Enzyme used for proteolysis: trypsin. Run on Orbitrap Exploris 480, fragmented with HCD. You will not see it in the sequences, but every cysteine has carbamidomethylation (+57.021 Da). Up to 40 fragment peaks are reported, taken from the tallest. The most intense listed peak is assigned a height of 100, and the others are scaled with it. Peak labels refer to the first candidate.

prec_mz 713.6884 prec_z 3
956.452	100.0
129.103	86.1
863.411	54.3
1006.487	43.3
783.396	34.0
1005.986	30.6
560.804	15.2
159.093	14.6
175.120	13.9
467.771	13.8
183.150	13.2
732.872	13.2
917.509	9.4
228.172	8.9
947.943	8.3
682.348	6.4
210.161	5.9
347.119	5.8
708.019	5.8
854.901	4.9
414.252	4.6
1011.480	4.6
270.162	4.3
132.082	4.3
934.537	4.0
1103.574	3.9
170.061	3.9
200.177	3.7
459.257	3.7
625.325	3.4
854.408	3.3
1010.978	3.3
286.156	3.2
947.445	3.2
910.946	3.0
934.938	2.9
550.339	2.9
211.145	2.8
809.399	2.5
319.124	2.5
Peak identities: 175.120 [y1 +R] | 550.339 [y4 +IVY] | 934.537 [y7 +PMR] | 467.771 [y7^2] | 560.804 [y9^2 +GE] | 625.325 [y10^2 +E] | 682.348 [y11^2 +N] | 732.872 [y12^2 +T] | 783.396 [y13^2 +T] | 863.411 [y14^2 +C] | 956.452 [y15^2 +W] | 1005.986 [y16^2 +V] | 228.172 [b2 +KV] | 414.252 [b3 +W] | 917.509 [y7-17] | 459.257 [y7-17^2] | 1103.574 [y9-17] | 854.408 [y14-18^2] | 854.901 [y14-17^2] | 947.445 [y15-18^2] | 947.943 [y15-17^2] | 210.161 [b2-18] | 211.145 [b2-17] | 200.177 [a2] | 708.019 [p-17^3] | 286.156 [internal-VW] | 319.124 [internal-WC-28] | 347.119 [internal-WC] | 159.093 [immonium W] | 1006.487 [y16^2 M+1]
Rank 1: KVWCTTNEGEPMRIVYR, near certain, 99%
Modifications: only the fixed ones; Intensity explained: 77%; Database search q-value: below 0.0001; Precursor neutral mass: 2138.043 Da